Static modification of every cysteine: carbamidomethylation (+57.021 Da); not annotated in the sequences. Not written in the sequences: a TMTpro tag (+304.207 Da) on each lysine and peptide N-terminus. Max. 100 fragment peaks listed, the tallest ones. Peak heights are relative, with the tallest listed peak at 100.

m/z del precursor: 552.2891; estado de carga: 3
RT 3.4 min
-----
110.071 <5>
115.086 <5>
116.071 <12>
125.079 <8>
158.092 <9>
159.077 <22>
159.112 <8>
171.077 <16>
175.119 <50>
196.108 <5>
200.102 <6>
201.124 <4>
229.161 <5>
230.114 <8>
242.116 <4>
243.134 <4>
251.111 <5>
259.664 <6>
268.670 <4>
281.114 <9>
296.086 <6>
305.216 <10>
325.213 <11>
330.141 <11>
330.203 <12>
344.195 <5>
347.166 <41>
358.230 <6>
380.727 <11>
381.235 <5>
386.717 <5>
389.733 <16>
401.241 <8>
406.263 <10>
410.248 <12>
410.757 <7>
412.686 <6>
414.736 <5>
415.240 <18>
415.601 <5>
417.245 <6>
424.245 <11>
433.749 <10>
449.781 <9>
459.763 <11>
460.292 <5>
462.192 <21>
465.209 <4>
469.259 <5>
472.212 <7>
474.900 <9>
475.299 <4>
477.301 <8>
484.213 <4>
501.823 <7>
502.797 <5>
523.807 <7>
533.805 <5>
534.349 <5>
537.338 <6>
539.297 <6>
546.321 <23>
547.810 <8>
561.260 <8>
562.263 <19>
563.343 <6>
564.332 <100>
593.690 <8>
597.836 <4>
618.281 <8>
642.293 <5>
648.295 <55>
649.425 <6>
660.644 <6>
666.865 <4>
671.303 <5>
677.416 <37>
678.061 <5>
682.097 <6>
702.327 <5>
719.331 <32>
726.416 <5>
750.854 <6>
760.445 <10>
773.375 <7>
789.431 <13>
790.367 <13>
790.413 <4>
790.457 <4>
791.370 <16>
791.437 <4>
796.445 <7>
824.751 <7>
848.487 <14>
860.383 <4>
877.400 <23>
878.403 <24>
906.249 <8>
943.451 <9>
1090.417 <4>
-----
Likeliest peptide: TASLTSAASVDGN[+0.9840]R [0.98]
Modifications: deamidation on N13
Elemental formula: C61[13C]7H116N18[15N]2O27
Precursor error: -2.4 ppm
Backbone bonds with an ion: 12 of 13
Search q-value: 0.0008
Organism: Homo sapiens
Observed mass: 1653.845 Da
Residues whose order the peaks leave open: G12-N13
Fragment assignments: {"y1-NH3": 158.092, "internal-AS": 159.077, "y1": 175.119, "internal-SL": 201.124, "internal-SAA": 230.114, "cleaved tag": 305.216, "y3-NH3": 330.141, "y3": 347.166, "b1": 406.263, "y4": 462.192, "b2": 477.301, "b3-H2O": 546.321, "y5": 561.260, "b3": 564.332, "y6": 648.295, "a4": 649.425, "b4": 677.416, "y7": 719.331, "b5-H2O": 760.445, "y8": 790.367, "y9-NH3": 860.383, "y9": 877.400, "y9 M+1": 878.403}

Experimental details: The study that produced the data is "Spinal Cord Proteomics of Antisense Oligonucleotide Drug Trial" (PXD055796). The sample was prepared from Homo sapiens. The protease used was trypsin. MS2 spectra: HCD, acquired on Orbitrap Astral.